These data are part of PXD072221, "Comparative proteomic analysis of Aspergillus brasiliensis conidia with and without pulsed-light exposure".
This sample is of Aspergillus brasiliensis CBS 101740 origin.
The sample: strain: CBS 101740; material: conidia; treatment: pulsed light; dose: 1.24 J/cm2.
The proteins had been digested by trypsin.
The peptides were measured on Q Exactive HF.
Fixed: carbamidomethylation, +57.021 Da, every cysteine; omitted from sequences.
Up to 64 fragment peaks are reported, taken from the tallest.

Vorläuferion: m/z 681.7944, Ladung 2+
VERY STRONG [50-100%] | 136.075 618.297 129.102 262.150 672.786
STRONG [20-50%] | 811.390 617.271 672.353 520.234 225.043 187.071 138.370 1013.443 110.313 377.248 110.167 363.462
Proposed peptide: EGYSDKYEESR [99%]
Calculated monoisotopic mass: 1361.5735 Da; Precursor mass error: +0.5 ppm; Explained intensity: 55%; Backbone bonds with an ion: 6 of 10; Source protein: 60S ribosomal protein L7A (ASPBRDRAFT_73682, A0A1L9UNP3); Organism: Aspergillus brasiliensis; Residues the ladder does not order: S4-D5, K6-Y7, S10-R11
Peaks accounted for: 136.075 imm(Y); 187.071 b2; 262.150 y2; 520.234 y4; 617.271 y10^2; 672.786 parent-H2O^2; 811.390 y6; 1013.443 y8